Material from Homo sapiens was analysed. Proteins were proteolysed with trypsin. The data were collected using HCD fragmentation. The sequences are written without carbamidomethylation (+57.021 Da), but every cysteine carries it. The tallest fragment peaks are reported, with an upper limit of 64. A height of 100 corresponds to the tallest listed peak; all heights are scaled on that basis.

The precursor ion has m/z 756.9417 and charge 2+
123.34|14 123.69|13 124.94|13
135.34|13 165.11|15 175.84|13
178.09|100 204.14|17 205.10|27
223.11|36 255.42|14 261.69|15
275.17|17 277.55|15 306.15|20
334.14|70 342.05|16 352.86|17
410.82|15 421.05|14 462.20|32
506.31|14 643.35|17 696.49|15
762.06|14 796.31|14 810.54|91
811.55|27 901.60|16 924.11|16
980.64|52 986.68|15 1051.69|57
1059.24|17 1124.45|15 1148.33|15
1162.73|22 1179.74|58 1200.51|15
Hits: {"(+42.01)-YQQAGLPLIVLAGK": "90%"}
Mods: acetylation on the N-terminus | Calculated mass: 1511.8712 Da | Mass error: -1.5 ppm | Explained intensity: 54% | Species: Homo sapiens | Precursor neutral mass: 1511.869 Da | Order not shown by the fragments: Y1-Q2, G5-L6, P7-L11, G13-K14
Peak assignments: 204.14 is y2; 275.17 is y3; 810.54 is y8; 980.64 is y10; 1051.69 is y11; 1179.74 is y12; 334.14 is b2; 462.20 is b3; 1162.73 is y12-NH3; 178.09 is a1; 306.15 is a2